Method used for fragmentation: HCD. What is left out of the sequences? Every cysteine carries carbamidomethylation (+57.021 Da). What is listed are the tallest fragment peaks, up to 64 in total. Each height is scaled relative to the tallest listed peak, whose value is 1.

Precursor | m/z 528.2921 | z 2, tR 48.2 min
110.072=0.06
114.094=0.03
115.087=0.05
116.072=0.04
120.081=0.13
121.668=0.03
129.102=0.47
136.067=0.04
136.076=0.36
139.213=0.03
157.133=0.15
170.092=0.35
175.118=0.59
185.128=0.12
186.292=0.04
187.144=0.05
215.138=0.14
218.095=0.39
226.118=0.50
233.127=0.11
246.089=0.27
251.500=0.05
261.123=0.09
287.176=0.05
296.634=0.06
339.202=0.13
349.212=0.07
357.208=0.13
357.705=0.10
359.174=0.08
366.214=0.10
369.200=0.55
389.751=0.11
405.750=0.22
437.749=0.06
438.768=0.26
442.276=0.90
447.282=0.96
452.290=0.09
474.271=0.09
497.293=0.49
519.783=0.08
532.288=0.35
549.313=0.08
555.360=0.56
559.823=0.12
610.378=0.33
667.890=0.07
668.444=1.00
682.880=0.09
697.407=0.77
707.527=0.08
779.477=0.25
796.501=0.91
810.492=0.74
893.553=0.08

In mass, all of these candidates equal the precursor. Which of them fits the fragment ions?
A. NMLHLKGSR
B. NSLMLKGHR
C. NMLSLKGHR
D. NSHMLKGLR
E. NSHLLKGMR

Answer: C
Matched b and y ions stand at 7 for A, 4 for B, 10 for C, 1 for D and 1 for E.

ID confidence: 0.99
Peaks accounted for: 110.072 -> imm. H | 175.118 -> y1 | 218.095 -> a2 | 246.089 -> b2 | 349.212 -> y6++ | 359.174 -> b3 | 369.200 -> y3 | 405.750 -> y7++ | 497.293 -> y4 | 519.783 -> prec-NH3++ | 610.378 -> y5 | 697.407 -> y6 | 810.492 -> y7